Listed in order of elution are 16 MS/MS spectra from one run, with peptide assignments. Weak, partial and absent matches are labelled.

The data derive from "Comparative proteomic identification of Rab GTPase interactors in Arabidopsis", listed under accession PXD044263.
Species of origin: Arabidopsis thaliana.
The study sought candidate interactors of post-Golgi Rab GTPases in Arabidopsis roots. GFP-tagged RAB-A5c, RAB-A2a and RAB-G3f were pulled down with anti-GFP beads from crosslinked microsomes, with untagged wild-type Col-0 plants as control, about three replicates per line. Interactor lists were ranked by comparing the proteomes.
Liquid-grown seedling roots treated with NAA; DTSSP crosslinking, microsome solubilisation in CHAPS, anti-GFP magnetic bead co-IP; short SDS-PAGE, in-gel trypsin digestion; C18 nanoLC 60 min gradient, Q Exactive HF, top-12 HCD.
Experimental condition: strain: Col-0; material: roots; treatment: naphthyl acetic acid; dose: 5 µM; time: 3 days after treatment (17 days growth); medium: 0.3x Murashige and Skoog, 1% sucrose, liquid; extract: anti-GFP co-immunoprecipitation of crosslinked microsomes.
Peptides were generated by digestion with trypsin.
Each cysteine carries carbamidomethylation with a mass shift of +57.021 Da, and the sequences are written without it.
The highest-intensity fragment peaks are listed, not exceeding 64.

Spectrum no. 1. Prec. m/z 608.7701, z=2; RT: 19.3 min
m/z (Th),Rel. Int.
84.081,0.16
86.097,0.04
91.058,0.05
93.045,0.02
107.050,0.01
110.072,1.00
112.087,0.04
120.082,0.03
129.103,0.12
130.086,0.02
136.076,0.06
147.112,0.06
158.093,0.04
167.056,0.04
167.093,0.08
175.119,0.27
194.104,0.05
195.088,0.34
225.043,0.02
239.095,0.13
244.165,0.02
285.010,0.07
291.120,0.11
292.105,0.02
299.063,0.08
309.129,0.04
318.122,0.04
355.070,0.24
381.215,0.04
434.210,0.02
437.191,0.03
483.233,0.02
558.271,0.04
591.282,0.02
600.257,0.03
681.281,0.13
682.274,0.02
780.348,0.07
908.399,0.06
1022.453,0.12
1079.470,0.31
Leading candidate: HGNQVCSVCR
Reliability: almost certain, 99%
Other possibilities: -
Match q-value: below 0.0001 | Residues whose order the peaks leave open: C6-S7, V8-C9
Interpreted peaks: immonium H 110.072; immonium R-NH3 112.087; y1-NH3 158.093; a2 167.093; y1 175.119; b2 195.088; b3-H2O 291.120; b3-NH3 292.105; b3 309.129; y2-NH3 318.122; y3 434.210; b4 437.191; p-NH3++ 600.257; y5 681.281; y6 780.348; y7 908.399; y8 1022.453; y9 1079.470

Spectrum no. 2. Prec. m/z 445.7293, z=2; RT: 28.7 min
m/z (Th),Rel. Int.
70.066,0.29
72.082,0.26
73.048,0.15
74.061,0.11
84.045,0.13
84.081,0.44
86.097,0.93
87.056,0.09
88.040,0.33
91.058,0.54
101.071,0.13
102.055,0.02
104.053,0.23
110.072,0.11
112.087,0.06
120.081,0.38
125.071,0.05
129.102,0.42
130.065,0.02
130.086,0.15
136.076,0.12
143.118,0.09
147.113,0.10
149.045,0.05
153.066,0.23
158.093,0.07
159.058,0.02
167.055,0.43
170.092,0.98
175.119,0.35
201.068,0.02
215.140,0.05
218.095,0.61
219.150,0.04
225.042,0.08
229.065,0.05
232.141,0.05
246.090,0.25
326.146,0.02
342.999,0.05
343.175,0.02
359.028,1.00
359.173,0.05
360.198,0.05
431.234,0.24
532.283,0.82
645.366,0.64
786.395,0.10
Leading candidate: NMLTAQGR
Reliability: almost certain, 99%
Other possibilities: -
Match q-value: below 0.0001 | Residues whose order the peaks leave open: N1-M2
Interpreted peaks: immonium T 74.061; immonium Q-NH3 84.045; immonium L/I 86.097; a1 87.056; immonium Q 101.071; immonium M 104.053; immonium R-NH3 112.087; y1-NH3 158.093; y1 175.119; a2 218.095; b2-NH3 229.065; y2 232.141; b2 246.090; y3-NH3 343.175; b3 359.173; y3 360.198; y4 431.234; y5 532.283; y6 645.366

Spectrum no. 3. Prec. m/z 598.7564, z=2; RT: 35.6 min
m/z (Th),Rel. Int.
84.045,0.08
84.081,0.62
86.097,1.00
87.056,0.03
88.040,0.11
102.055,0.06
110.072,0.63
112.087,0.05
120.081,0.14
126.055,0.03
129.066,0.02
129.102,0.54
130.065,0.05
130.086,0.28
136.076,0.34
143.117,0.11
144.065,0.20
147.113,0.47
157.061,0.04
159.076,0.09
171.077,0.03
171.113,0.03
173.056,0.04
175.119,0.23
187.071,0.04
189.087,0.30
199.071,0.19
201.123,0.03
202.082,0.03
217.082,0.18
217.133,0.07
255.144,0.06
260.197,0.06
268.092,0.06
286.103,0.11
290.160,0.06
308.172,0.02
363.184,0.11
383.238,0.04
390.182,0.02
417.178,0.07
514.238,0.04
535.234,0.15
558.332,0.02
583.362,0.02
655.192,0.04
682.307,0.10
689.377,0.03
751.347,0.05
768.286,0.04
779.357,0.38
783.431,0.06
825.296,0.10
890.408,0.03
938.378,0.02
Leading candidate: DTSNPFGDSEK
Reliability: almost certain, 99%
Other possibilities: -
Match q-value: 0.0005 | Residues whose order the peaks leave open: D1-T2, S3-N4, G7-D8, S9-E10
Interpreted peaks: immonium E-H2O 84.045; immonium K-NH3 84.081; immonium N 87.056; a1 88.040; immonium E 102.055; immonium F 120.081; y1-H2O 129.102; y1-NH3 130.086; y1 147.113; a2 189.087; b2-H2O 199.071; b2 217.082; b3-H2O 286.103; y3 363.184; y7++ 390.182; PFGD internal 417.178; y5 535.234; y6 682.307; y7 779.357
Probably co-isolated: GIHGDDDDILK [z=2] - b2 171.113; y2 260.197; b3 308.172; b8 825.296; y8 890.408; b9 938.378

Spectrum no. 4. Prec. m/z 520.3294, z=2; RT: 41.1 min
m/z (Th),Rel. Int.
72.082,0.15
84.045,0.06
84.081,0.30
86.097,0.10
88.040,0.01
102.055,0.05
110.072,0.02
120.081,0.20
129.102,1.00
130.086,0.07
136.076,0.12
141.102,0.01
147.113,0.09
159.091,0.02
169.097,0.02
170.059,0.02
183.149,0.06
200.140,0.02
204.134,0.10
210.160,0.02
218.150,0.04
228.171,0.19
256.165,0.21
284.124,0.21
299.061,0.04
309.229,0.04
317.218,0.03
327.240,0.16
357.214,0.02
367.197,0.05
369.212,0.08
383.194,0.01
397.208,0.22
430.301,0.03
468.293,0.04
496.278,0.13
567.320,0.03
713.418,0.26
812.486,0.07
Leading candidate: VKVPADLVAK
Reliability: almost certain, 99%
Other possibilities: -
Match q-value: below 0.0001 | Residues whose order the peaks leave open: V1-K2, P4-D6
Interpreted peaks: immonium V 72.082; immonium K-NH3 84.081; immonium L/I 86.097; immonium D 88.040; y1-H2O 129.102; y1-NH3 130.086; y1 147.113; y2-H2O 200.140; b2-H2O 210.160; y2 218.150; b2 228.171; PAD internal 284.124; b3-H2O 309.229; y3 317.218; b3 327.240; y7++ 357.214; VPAD internal 383.194; PADL internal 397.208; y4 430.301; PADLV internal 496.278; y7 713.418; y8 812.486

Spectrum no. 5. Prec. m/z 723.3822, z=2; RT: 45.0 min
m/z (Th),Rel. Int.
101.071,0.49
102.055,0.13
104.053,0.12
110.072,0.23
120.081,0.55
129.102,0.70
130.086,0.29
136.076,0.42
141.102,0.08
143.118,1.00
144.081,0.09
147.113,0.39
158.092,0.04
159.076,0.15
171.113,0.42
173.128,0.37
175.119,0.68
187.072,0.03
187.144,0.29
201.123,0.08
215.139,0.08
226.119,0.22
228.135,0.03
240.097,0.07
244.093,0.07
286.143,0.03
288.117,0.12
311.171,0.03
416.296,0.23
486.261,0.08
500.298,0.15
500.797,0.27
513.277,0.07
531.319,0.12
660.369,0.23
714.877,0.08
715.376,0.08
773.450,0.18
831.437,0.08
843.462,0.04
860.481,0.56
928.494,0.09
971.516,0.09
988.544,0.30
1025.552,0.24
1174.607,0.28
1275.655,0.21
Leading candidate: GITGEQSLEDRLK
Reliability: almost certain, 99%
Other possibilities: -
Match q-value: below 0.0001 | Residues whose order the peaks leave open: G1-I2, G4-E5, R11-L12
Interpreted peaks: immonium Q 101.071; immonium E 102.055; y1-H2O 129.102; y1-NH3 130.086; a2 143.118; y1 147.113; TG internal 159.076; b2 171.113; SL-CO internal 173.128; GE internal 187.072; IT-CO internal 187.144; SL internal 201.123; IT internal 215.139; TGE internal 288.117; b4-H2O 311.171; y3 416.296; y8-NH3++ 486.261; y4 531.319; y5 660.369; p-NH3++ 714.877; p-NH3++ 13C 715.376; y6 773.450; y7-NH3 843.462; y7 860.481; y8-NH3 971.516; y8 988.544; y10 1174.607; y11 1275.655

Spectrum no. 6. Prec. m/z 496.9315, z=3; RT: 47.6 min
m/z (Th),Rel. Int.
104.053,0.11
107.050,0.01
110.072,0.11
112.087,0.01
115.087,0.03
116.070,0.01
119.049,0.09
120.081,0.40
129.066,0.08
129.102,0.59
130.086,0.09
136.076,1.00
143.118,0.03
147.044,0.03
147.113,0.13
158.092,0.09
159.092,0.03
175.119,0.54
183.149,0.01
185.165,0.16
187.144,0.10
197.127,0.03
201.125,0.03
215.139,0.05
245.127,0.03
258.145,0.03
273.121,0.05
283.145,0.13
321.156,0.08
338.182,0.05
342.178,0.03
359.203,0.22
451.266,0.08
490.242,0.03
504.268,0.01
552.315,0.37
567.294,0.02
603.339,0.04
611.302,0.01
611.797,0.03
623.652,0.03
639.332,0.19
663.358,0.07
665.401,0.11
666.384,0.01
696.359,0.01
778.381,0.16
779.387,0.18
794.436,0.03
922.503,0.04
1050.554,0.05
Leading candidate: YFKQQEITLYR
Reliability: almost certain, 99%
Other possibilities: -
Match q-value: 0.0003 | Residues whose order the peaks leave open: F2-K3
Interpreted peaks: immonium R-NH3 112.087; immonium F 120.081; immonium Y 136.076; y1-NH3 158.092; y1 175.119; IT-CO internal 187.144; IT-H2O internal 197.127; IT internal 215.139; a2 283.145; y2-NH3 321.156; y2 338.182; y3 451.266; y4 552.315; b4 567.294; y10++ 663.358; y5 665.401; y6 794.436; y7 922.503; y8 1050.554

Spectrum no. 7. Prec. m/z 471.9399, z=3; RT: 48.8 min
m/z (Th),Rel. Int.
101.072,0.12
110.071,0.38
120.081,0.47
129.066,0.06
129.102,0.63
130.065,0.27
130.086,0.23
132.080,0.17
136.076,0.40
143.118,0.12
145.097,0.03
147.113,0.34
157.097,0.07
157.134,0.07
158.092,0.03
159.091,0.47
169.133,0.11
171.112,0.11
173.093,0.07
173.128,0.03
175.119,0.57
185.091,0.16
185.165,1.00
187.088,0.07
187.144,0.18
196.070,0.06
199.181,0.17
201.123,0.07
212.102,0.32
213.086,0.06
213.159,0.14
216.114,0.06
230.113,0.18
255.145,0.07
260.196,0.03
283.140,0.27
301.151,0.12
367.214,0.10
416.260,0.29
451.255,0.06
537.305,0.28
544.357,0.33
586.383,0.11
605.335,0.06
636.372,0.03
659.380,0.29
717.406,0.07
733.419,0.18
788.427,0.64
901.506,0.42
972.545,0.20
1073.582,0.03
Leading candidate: IVGATAIEDKLQR
Reliability: almost certain, 99%
Other possibilities: -
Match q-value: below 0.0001 | Residues whose order the peaks leave open: I1-V2, G3-A4, L11-Q12
Interpreted peaks: immonium Q 101.072; y1-NH3 158.092; y1 175.119; a2 185.165; GAT-H2O internal 212.102; b2 213.159; GAT internal 230.113; GATA internal 301.151; y3 416.260; y7++ 451.255; y9++ 537.305; y4 544.357; y5 659.380; y6 788.427; y7 901.506; y8 972.545; y9 1073.582

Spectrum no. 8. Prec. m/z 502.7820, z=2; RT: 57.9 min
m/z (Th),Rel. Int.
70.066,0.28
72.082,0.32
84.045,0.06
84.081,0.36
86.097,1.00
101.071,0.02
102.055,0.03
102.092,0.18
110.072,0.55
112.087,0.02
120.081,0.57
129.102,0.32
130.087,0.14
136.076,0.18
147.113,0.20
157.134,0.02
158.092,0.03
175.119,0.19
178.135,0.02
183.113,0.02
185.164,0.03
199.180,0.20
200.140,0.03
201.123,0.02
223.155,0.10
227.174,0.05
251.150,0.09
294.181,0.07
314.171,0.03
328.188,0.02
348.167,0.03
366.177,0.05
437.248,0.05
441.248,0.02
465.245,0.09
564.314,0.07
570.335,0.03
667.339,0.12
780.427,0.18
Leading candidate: HLDVVFFK
Reliability: almost certain, 99%
Other possibilities: -
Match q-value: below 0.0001 | Protein's organism: Arabidopsis thaliana | Residues whose order the peaks leave open: H1-L2
Interpreted peaks: immonium V 72.082; immonium K-NH3 84.081; immonium L/I 86.097; immonium H 110.072; immonium F 120.081; y1-H2O 129.102; y1-NH3 130.087; y1 147.113; a2 223.155; b2 251.150; y2 294.181; DVV internal 314.171; LDV internal 328.188; b3-H2O 348.167; b3 366.177; a4 437.248; y3 441.248; b4 465.245; b5 564.314

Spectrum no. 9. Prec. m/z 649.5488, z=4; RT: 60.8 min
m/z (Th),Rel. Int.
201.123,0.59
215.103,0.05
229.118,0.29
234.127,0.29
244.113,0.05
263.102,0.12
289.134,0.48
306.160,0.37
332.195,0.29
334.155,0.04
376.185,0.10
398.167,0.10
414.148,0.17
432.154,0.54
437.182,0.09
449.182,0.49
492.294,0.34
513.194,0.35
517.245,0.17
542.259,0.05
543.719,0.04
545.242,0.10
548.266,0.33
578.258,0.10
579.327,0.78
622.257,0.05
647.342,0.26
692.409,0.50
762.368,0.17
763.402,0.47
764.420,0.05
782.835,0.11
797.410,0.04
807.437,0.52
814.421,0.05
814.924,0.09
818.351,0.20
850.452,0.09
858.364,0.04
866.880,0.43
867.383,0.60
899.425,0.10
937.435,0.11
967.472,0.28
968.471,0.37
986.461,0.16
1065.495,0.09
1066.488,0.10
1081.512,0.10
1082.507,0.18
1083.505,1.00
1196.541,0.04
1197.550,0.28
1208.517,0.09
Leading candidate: WFDLLSTPANDDHPSHDVSEGQK
Reliability: almost certain, 99%
Other possibilities: -
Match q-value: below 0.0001 | Residues whose order the peaks leave open: W1-F2, L4-T7, N10-H13, H16-D17, S19-E20, G21-K23
Interpreted peaks: a2 306.160; y3 332.195; b2 334.155; FDL internal 376.185; PAND internal 398.167; b3 449.182; PANDD internal 513.194; y10++ 542.259; y5 548.266; y16+++ 578.258; y6 647.342; y14++ 782.835; y15++ 818.351; y16-NH3++ 858.364; y16++ 866.880; y16++ 13C 867.383; y8 899.425; y9 986.461; y10-H2O 1065.495; y10-NH3 1066.488; y10 1083.505; y22-NH3++ 1196.541

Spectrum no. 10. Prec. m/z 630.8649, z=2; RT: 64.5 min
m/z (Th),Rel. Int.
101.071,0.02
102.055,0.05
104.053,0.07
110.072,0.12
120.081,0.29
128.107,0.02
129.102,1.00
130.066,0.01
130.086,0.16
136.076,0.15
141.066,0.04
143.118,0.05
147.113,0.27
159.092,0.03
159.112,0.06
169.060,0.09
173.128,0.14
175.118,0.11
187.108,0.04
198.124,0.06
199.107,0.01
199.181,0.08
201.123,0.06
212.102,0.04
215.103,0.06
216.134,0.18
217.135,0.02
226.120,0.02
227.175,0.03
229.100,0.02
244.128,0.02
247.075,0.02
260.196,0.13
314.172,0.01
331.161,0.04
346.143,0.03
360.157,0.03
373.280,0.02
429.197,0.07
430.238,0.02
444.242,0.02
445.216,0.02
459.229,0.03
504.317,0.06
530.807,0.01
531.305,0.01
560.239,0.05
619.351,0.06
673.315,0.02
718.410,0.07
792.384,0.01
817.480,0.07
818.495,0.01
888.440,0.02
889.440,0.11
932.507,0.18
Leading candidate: ISKDVVDMLLK
Reliability: almost certain, 99%
Other possibilities: -
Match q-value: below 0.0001 | Protein's organism: Arabidopsis thaliana | Residues whose order the peaks leave open: I1-S2
Interpreted peaks: immonium M 104.053; y1-H2O 129.102; y1-NH3 130.086; y1 147.113; a2 173.128; b2 201.123; y2 260.196; DVV internal 314.172; SKD internal 331.161; VDM internal 346.143; DML internal 360.157; y3 373.280; DVVD internal 429.197; b4 444.242; y4 504.317; y9++ 530.807; y9++ 13C 531.305; y5 619.351; y6 718.410; y7 817.480; b8 888.440; y8 932.507

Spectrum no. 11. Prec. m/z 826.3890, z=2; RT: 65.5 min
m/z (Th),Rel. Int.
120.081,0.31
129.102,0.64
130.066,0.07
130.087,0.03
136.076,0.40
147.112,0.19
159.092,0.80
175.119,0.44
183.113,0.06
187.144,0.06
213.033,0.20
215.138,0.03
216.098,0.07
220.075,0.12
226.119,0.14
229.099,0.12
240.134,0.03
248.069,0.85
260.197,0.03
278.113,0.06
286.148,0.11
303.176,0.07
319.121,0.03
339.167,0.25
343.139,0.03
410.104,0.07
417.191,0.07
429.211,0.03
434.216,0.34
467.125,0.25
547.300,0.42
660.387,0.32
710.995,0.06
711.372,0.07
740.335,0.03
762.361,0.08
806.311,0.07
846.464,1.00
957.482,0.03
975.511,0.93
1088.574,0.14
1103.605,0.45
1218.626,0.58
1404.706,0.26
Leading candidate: SCWDKEWLLMQR
Reliability: almost certain, 99%
Other possibilities: -
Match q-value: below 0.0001 | Residues whose order the peaks leave open: S1-C2
Interpreted peaks: immonium W 159.092; y1 175.119; a2 220.075; b2 248.069; y2-NH3 286.148; y2 303.176; y3-NH3 417.191; EWL internal 429.211; y3 434.216; y4 547.300; y5 660.387; b6 806.311; y6 846.464; y7 975.511; y8 1103.605; y9 1218.626; y10 1404.706

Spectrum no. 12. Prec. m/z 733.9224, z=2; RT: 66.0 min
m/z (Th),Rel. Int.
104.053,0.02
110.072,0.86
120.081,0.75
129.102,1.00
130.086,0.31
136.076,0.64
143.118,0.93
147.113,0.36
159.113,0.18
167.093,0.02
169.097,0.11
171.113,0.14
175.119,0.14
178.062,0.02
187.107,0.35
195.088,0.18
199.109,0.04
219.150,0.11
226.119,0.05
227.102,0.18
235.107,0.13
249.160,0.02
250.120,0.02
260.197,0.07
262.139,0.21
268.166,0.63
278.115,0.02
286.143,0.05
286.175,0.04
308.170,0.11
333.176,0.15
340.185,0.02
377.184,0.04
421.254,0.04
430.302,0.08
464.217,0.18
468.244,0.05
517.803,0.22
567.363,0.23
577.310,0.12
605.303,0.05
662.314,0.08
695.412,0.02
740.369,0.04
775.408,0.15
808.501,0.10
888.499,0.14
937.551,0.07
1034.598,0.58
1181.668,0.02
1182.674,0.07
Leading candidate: VSVFPELQHGLLK
Reliability: almost certain, 99%
Other possibilities: -
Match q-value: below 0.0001 | Residues whose order the peaks leave open: V1-S2, L7-Q8, G10-L11
Interpreted peaks: immonium H 110.072; immonium F 120.081; y1-H2O 129.102; y1-NH3 130.086; GL-CO internal 143.118; y1 147.113; a2 159.113; HG-CO internal 167.093; b2-H2O 169.097; GL internal 171.113; b2 187.107; HG internal 195.088; PE-CO internal 199.109; PE internal 227.102; y2 260.197; b3-H2O 268.166; b3 286.175; HGL internal 308.170; PEL internal 340.185; HGLL internal 421.254; y4 430.302; PELQ internal 468.244; y9++ 517.803; y5 567.363; PELQH internal 605.303; y7 808.501; y8 937.551; y9 1034.598; y10 1181.668

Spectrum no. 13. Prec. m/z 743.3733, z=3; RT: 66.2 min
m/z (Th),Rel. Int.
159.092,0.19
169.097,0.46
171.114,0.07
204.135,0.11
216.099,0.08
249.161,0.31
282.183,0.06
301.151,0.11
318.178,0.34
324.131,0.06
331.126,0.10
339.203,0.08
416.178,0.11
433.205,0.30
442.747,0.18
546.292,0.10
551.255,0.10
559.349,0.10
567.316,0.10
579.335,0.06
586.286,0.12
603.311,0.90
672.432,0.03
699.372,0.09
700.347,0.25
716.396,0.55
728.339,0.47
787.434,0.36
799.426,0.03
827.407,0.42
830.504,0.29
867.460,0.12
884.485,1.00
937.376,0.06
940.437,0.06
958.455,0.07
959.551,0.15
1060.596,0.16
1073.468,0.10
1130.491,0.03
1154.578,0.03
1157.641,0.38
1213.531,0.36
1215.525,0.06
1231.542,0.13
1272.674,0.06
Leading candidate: LYQDAHVMDGTLPAIGLDNGK
Reliability: almost certain, 99%
Other possibilities: -
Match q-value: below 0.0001 | Residues whose order the peaks leave open: L1-H6, G20-K21
Interpreted peaks: PA internal 169.097; IG internal 171.114; y2 204.135; a2 249.161; LPA internal 282.183; y3-NH3 301.151; y3 318.178; DAH internal 324.131; PAIG internal 339.203; y4-NH3 416.178; y4 433.205; y9++ 442.747; y5 546.292; PAIGLD internal 567.316; y6-NH3 586.286; y6 603.311; y7-NH3 699.372; a6 700.347; y7 716.396; b6 728.339; y8 787.434; b7 827.407; y9-NH3 867.460; y9 884.485; b8-H2O 940.437; b8 958.455; b9 1073.468; b10 1130.491; b11-H2O 1213.531; b11 1231.542

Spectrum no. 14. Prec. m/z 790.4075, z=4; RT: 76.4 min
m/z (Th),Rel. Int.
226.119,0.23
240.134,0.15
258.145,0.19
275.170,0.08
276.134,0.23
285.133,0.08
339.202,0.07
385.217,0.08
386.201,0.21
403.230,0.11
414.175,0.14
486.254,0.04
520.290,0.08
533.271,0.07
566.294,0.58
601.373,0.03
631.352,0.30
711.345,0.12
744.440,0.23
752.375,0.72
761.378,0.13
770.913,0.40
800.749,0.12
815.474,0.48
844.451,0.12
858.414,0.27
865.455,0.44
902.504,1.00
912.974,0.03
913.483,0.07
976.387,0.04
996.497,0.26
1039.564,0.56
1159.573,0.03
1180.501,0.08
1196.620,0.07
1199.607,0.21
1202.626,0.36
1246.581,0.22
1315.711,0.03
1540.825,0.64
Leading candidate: FQKEEVPSLFEHFPQIYHSALSQQLR
Reliability: almost certain, 99%
Other possibilities: -
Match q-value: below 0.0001 | Protein's organism: Arabidopsis thaliana | Residues whose order the peaks leave open: F1-Q2, K3-E4, E5-V6, P7-E11, S22-R26
Interpreted peaks: PQ internal 226.119; KE-H2O internal 240.134; KE internal 258.145; b2 276.134; HF internal 285.133; PQI internal 339.202; QKE internal 386.201; FEH internal 414.175; KEEV internal 486.254; y9++ 520.290; b4 533.271; y5 631.352; PSLFEH internal 711.345; y6 744.440; b6 761.378; y13++ 770.913; y7 815.474; y14++ 844.451; b14++ 858.414; y8 902.504; y15++ 912.974; y9 1039.564; y20++ 1199.607; y10 1202.626; y11 1315.711; y13 1540.825

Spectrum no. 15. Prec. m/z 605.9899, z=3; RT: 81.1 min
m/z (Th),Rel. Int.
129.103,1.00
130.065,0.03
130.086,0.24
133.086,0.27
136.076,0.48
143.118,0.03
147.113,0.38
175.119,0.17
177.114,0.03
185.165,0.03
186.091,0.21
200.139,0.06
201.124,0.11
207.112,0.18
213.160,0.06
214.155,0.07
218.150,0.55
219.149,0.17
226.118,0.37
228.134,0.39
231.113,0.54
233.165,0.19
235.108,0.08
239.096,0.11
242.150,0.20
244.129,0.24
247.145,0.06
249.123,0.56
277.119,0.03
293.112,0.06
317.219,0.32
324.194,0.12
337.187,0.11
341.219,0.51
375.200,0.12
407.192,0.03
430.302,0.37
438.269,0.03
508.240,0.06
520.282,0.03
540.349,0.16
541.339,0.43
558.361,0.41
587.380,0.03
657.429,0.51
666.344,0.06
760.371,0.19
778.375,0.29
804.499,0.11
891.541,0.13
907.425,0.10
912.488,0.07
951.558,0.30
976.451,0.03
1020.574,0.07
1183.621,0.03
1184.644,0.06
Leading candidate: EFLDKYESFVQLVAK
Reliability: almost certain, 99%
Other possibilities: -
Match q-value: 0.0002 | Residues whose order the peaks leave open: E1-F2, L3-Y6, E7-S8
Interpreted peaks: y1-H2O 129.103; y1-NH3 130.086; immonium Y 136.076; y1 147.113; LV-CO internal 185.165; y2-H2O 200.139; y2-NH3 201.124; SF-CO internal 207.112; LV internal 213.160; QL-CO internal 214.155; y2 218.150; FV-CO internal 219.149; VQ internal 228.134; SF internal 235.108; QL internal 242.150; DK internal 244.129; FV internal 247.145; a2 249.123; b2 277.119; YE internal 293.112; y3 317.219; VQL internal 341.219; FVQ internal 375.200; DKY internal 407.192; y4 430.302; KYES internal 508.240; y5-NH3 541.339; y5 558.361; y6 657.429; b6-H2O 778.375; y7 804.499; b7-H2O 907.425; y9 1020.574

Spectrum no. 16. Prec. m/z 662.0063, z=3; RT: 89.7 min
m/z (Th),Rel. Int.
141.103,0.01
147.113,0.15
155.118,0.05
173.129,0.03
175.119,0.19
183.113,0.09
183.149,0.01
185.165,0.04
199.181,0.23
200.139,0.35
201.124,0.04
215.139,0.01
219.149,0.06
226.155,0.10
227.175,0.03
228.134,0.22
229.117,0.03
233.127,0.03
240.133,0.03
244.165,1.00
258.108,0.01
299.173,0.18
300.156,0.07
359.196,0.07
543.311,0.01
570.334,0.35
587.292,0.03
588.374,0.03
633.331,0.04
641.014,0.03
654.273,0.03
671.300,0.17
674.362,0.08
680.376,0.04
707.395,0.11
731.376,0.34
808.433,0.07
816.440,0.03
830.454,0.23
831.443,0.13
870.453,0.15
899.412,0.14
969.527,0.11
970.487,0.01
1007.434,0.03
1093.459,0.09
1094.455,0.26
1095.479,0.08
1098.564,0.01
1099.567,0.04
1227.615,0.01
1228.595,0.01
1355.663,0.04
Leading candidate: LENQDAIDAAIVGMLADPK
Reliability: about even, 50%
Other possibilities: IENQDAIDAAIVGMLADPK (about even, 50%)
The sequence fits with Ile and with Leu.
Interpreted peaks for the leading candidate: y1 147.113; a2 215.139; y2-H2O 226.155; y2 244.165; DAA internal 258.108; DAI internal 300.156; y3 359.196; y5 543.311; b6-NH3 654.273; b6 671.300; y6 674.362; y7 731.376; y8 830.454; b8 899.412